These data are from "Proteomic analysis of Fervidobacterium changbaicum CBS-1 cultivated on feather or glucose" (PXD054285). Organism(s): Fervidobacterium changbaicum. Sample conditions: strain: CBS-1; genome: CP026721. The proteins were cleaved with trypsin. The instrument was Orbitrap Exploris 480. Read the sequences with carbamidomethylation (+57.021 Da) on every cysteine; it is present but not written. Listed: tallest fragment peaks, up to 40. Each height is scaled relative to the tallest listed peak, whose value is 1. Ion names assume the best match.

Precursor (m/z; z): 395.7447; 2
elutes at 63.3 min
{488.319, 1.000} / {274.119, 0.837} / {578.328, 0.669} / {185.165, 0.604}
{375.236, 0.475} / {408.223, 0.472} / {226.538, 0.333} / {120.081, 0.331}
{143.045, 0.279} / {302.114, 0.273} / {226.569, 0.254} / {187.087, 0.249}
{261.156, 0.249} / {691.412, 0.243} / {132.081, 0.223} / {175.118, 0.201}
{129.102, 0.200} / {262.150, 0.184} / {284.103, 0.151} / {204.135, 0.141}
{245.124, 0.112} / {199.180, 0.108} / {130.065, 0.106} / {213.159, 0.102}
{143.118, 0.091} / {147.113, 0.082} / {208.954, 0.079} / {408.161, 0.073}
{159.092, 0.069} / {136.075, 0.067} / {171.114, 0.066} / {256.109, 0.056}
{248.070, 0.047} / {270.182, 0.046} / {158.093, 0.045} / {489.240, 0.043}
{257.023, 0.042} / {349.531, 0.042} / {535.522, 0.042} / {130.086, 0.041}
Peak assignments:
578.328 → y6
185.165 → a2
408.223 → y4
120.081 → imm. F
261.156 → y3
691.412 → y7
129.102 → y1-H2O
204.135 → y2
213.159 → b2
147.113 → y1
270.182 → b3
130.086 → y1-NH3
Assignment: VLGIFGGK
How sure: almost certain, 99%
Mods: none | Monoisotopic mass: 789.4749 Da | Precursor error: -0.0 ppm | Share of listed intensity explained: 36% | Cleavages seen: 7 of 7 | Protein match: L-threonine 3-dehydrogenase (CBS1_05695, A0ABX5QUQ6) | Location: 263-270 | Protein's organism: Fervidobacterium changbaicum | Observed mass: 789.475 Da | Order not fixed by the main ion series: none